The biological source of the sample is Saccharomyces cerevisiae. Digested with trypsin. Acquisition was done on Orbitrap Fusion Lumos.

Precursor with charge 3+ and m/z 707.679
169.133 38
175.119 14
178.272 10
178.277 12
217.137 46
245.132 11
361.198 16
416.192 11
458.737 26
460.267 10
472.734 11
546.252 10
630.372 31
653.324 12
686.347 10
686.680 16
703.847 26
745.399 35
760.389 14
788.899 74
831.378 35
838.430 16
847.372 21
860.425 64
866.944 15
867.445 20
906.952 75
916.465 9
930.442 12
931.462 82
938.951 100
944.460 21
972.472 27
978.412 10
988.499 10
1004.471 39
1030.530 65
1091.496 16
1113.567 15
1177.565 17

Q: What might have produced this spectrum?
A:
1. IMSDRNNLM(+15.99)VADDK(+42.01)VWR - high

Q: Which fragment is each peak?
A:
175.119  y1
217.137  a2
245.132  b2
361.198  y2
416.192  b7 2+
460.267  y3
472.734  b8 2+
546.252  b9 2+
630.372  y4
686.347  precursor-CH4SO 3+
686.680  precursor-CH4SO 3+ 13C
745.399  y5
831.378  b7
860.425  y6
906.952  y15-CH4SO 2+
916.465  a8
930.442  y15-NH3 2+
931.462  y7
938.951  y15 2+
944.460  b8
972.472  y16-CH4SO 2+
1004.471  y16 2+
1030.530  y8
1091.496  b9
1113.567  y9-CH4SO
1177.565  y9